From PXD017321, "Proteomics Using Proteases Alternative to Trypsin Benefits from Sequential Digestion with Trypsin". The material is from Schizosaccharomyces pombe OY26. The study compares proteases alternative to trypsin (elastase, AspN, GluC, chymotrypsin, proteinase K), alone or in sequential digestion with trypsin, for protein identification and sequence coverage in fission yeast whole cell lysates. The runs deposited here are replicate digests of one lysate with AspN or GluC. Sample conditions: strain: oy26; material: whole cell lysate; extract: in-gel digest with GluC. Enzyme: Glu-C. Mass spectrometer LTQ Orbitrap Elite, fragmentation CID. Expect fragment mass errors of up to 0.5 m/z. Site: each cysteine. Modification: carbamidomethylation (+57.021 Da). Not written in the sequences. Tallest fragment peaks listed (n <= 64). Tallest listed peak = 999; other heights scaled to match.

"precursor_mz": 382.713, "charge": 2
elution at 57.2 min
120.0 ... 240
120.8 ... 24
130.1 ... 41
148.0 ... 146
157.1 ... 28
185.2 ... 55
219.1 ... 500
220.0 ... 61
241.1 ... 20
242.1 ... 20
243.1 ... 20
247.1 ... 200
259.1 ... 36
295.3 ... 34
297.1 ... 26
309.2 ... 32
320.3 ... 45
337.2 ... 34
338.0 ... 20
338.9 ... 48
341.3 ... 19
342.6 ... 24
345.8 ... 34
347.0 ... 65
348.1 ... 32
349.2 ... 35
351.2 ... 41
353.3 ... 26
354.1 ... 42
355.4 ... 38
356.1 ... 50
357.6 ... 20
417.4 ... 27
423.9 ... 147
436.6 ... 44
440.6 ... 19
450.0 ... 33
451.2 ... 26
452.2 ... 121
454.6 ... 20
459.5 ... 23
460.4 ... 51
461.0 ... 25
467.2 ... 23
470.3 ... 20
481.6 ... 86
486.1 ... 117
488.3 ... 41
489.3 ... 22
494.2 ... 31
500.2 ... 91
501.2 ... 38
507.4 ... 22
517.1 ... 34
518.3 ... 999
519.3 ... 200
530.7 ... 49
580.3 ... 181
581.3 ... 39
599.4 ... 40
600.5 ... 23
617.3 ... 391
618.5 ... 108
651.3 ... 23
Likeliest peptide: LAYLGDL (more likely than not); FAVTVVE (less likely)
The fragments do not clearly separate these candidates.
Interpreted peaks (first sequence): 518.3 = b(5), 519.3 = b(5)+i, 247.1 = y(2), 580.3 = y(5), 500.2 = b(5)-H2O, 185.2 = b(2), 581.3 = y(5)+i, 501.2 = b(5)-H2O+i, 157.1 = a(2), 651.3 = y(6)